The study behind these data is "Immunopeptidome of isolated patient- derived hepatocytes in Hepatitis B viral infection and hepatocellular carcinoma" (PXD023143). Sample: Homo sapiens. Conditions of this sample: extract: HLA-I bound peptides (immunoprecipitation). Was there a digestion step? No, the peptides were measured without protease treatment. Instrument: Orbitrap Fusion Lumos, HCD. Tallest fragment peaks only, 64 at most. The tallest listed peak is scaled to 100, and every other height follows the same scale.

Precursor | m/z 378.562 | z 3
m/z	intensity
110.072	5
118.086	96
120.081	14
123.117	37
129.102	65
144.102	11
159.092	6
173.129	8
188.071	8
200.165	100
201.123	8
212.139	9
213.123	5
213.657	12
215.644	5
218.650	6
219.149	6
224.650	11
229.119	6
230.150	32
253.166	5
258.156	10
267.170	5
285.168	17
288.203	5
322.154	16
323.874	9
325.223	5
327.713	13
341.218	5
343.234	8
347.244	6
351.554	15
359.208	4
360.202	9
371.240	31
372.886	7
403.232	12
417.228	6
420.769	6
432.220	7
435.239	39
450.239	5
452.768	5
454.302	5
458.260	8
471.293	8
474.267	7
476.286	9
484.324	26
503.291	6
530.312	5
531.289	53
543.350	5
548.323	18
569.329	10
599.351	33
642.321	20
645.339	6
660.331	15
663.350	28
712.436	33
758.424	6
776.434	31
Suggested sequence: KTKIDIIRM[Oxidation]
Assignment confidence: 0.98
Lower-ranked matches: none found
Modifications: oxidation on M9
Molecular formula: C49H92N14O14S
Calculated monoisotopic mass: 1132.6638 Da
Matched intensity: 41%
Backbone bonds with an ion: 7 of 8
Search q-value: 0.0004
Protein: Serine/threonine-protein kinase N1 (PKN1, Q16512)
Species: Homo sapiens
Observed mass: 1132.664 Da
Identified fragments: 212.139 is b_2-H2O, 213.123 is b_2-NH3, 230.150 is b_2, 258.156 is y_2-CH4SO, 285.168 is b_5-NH3²⁺, 322.154 is y_2, 325.223 is internal TKI-H2O, 341.218 is b_3-NH3, 343.234 is internal TKI, 371.240 is y_3-CH4SO, 372.886 is p-NH3³⁺, 417.228 is y_3-H2O, 420.769 is y_7-CH4SO²⁺, 435.239 is y_3, 452.768 is y_7²⁺, 454.302 is b_4-NH3, 458.260 is internal TKID, 471.293 is y_8-CH4SO²⁺, 484.324 is y_4-CH4SO, 503.291 is y_8²⁺, 530.312 is y_4-H2O, 548.323 is y_4, 569.329 is b_5-NH3, 599.351 is y_5-CH4SO, 645.339 is y_5-H2O, 663.350 is y_5, 712.436 is y_6-CH4SO, 758.424 is y_6-H2O, 776.434 is y_6